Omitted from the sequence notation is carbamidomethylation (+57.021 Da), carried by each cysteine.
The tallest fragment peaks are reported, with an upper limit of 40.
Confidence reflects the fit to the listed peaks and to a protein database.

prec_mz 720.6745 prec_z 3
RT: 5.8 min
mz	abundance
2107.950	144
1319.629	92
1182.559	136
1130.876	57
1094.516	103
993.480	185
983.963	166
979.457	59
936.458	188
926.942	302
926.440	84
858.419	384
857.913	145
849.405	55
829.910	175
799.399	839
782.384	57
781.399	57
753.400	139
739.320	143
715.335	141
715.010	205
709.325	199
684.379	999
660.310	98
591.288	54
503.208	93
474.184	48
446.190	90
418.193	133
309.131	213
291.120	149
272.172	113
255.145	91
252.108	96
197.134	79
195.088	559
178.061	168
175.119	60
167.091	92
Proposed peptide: GHNHGPLEHSTGHN(+0.98)GAANVPR
Conf.: near certain, 99%
Modified residues: deamidation on N14; Molecular formula: C89H134N34O30; Theoretical neutral mass: 2159.0005 Da; Intensity explained: 67%; Cleavages seen: 12 of 20; Organism: Sordaria macrospora; Observed mass: 2159.002 Da; Order taken from the database: G1-H2, P6-H9, G15-V19
Explained peaks: y7 at 684.38; y8 at 799.40; b2 at 195.09; b3 at 309.13; p-NH3+++ at 715.01; y9 at 936.46; y10 at 993.48; b3-H2O at 291.12; y17++ at 857.91; y14-H2O++ at 715.34; a4 at 418.19; y2 at 272.17; y11 at 1094.52; b5++ at 252.11; b5 at 503.21; a2 at 167.09; y2-NH3 at 255.15; b4 at 446.19; y18++ at 926.44; y1 at 175.12; b9 at 979.46; y8-NH3 at 782.38; y17-NH3++ at 849.41; y12++ at 591.29

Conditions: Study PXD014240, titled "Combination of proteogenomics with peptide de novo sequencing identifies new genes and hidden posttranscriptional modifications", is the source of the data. The sample was obtained from Sordaria macrospora. The sample: strain: R19027 (wild type); genotype: wild type; genome: PRJNA391581; material: mycelium; time: 7 days; medium: BMM liquid medium; method: trypsin digestion, pH 8. Digestion enzyme: trypsin.